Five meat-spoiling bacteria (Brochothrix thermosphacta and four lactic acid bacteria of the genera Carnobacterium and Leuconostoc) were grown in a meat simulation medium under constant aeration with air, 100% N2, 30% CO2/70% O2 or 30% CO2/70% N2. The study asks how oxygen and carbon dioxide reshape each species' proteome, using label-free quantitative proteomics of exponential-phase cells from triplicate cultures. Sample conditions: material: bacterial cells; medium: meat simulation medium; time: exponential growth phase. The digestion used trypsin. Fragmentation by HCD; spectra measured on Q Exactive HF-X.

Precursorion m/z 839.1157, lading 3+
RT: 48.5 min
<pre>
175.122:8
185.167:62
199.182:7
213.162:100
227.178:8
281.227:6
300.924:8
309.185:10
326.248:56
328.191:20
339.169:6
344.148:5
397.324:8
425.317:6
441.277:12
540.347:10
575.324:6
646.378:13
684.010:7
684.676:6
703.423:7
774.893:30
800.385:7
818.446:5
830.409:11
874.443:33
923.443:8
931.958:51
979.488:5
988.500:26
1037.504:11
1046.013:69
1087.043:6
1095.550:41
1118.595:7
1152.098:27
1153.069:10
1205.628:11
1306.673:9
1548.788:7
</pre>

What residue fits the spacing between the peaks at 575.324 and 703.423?
Delta = 128.099; match: lysine (K) (residue mass 128.095).

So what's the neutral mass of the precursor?
Neutral mass = 3 × (m/z − 1.00728) = 2514.325 Da.

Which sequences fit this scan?
VLLVDIDAQGNATSGSGVDKSELAR
Estimated confidence: near certain

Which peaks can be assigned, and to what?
[(175.122, "y1"), (185.167, "a2"), (199.182, "internal LL-28"), (213.162, "b2"), (227.178, "internal LL"), (326.248, "b3"), (328.191, "internal LVD"), (344.148, "internal DID"), (397.324, "a4"), (425.317, "b4"), (441.277, "internal LLVD"), (540.347, "b5"), (575.324, "y5"), (703.423, "y6"), (774.893, "y16(2+)"), (818.446, "y7"), (830.409, "y17-17(2+)"), (874.443, "y18(2+)"), (923.443, "y19-17(2+)"), (931.958, "y19(2+)"), (979.488, "y20-18(2+)"), (988.500, "y20(2+)"), (1037.504, "y21-17(2+)"), (1046.013, "y21(2+)"), (1087.043, "y22-17(2+)"), (1095.550, "y22(2+)"), (1118.595, "y11"), (1152.098, "y23(2+)"), (1205.628, "y12"), (1306.673, "y13"), (1548.788, "y16")]

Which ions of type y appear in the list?
y1, y5, y6, y7, y11, y12, y13, y16, y18, y19, y20, y21, y22 and y23.